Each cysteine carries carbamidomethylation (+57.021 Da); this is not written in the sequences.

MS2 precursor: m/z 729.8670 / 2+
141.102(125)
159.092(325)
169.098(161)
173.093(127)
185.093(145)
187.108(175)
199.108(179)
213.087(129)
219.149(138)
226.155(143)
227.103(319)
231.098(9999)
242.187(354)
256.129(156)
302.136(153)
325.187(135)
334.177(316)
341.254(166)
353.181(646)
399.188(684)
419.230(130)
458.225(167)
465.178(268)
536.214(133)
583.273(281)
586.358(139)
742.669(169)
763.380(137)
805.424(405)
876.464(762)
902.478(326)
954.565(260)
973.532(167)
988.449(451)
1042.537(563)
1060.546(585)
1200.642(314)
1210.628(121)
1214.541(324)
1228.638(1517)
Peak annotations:
int. AP-CO: 141.102
W immonium: 159.092
int. AP: 169.098
int. PS: 185.093
y2-H2O: 213.087
y2: 231.098
b2: 242.187
int. APS: 256.129
y3: 302.136
b3: 341.254
int. APSP: 353.181
y4: 399.188
int. YWD: 465.178
int. YWDA: 536.214
y6: 583.273
b6: 805.424
b7: 876.464
b9-H2O: 1042.537
b9: 1060.546
a11: 1200.642
b11-H2O: 1210.628
b11: 1228.638
Assignment: IKVYWDAPSPAPD (prob. 99%)
Mass error: +0.3 ppm
Protein: Ferric-chelate reductase 1 (FRRS1, Q8K385)
Organism: Mus musculus

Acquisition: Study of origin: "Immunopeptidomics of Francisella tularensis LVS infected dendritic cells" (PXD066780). Take into account that no protease digestion was applied to these peptides. MS instrument: Q Exactive.